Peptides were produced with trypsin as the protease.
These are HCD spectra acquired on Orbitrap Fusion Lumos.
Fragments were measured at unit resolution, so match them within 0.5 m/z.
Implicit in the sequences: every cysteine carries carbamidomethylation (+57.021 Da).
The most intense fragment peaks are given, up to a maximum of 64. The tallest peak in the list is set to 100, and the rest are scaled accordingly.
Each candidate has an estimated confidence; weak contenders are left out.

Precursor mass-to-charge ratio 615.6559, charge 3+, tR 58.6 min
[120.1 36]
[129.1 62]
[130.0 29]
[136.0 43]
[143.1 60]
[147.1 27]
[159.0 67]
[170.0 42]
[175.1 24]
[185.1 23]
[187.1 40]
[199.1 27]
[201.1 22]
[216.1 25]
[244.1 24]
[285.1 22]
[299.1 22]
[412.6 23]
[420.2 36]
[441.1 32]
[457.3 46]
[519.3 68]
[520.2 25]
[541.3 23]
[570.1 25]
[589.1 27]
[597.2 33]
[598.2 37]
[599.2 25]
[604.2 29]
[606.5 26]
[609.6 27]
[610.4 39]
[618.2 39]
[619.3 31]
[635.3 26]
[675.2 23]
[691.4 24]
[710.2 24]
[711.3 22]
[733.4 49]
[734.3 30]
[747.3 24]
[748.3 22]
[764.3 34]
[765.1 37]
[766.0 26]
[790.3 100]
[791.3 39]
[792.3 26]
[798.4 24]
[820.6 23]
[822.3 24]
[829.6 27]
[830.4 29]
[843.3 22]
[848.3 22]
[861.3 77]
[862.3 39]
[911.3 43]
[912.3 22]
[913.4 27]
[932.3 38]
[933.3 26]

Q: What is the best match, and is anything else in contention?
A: VSQTGAALNAAAGDVVSASR, 0.99

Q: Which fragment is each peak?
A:
| m/z | ion |
|---|---|
| 159.0 | a2 |
| 175.1 | y1 |
| 187.1 | b2 |
| 244.1 | y2-H2O |
| 420.2 | y4 |
| 457.3 | b10²⁺ |
| 519.3 | y5 |
| 520.2 | y5 isotope |
| 597.2 | b7-H2O |
| 598.2 | b7-NH3 |
| 609.6 | precursor-H2O³⁺ |
| 618.2 | y6 |
| 733.4 | y7 |
| 734.3 | y7 isotope |
| 790.3 | y8 |
| 791.3 | y8 isotope |
| 830.4 | y18²⁺ |
| 843.3 | y9-H2O |
| 861.3 | y9 |
| 862.3 | y9 isotope |
| 913.4 | b10 |
| 932.3 | y10 |
| 933.3 | y10 isotope |

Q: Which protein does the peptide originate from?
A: Talin (A0A913YQ65), residues 1264 to 1283.

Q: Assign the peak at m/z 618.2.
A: That peak, m/z 618.2, is y6: the last 6 residues (VVSASR), charge 1+.